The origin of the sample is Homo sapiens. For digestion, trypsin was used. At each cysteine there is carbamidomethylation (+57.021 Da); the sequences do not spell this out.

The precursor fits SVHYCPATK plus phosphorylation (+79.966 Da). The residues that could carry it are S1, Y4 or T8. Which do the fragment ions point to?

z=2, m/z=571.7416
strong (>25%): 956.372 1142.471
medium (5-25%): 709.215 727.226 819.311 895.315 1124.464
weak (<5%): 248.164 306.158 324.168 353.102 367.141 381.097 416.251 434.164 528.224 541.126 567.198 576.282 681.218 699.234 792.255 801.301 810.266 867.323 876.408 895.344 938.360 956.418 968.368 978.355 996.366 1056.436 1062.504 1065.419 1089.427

The modification lies on Y4, hence SVHY(ph)CPATK. The modification must be on Y4, not on S1, to fit y8++ at 528.224, y6+ at 819.311 and y7+ at 956.372. Y4 accounts for b4+ at 567.198, b5+ at 727.226 and b7+ at 895.315, which T8 cannot do.

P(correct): 99%
Peak labels: p+ 1142.471, y7+ 956.372, y6+ 819.311, b5+ 727.226, b7+ 895.315, b5-H2O+ 709.215, y7-H2O+ 938.360, b4+ 567.198, y4+ 416.251, y8++ 528.224, y5+ 576.282, HY(ph)C internal 541.126, b8-H2O+ 978.355, a7+ 867.323, b3+ 324.168, b8+ 996.366, a5+ 699.234, y2+ 248.164, y6-H2O+ 801.301, HY(ph) internal 381.097, a8+ 968.368, b3-H2O+ 306.158, HY(ph)-CO internal 353.102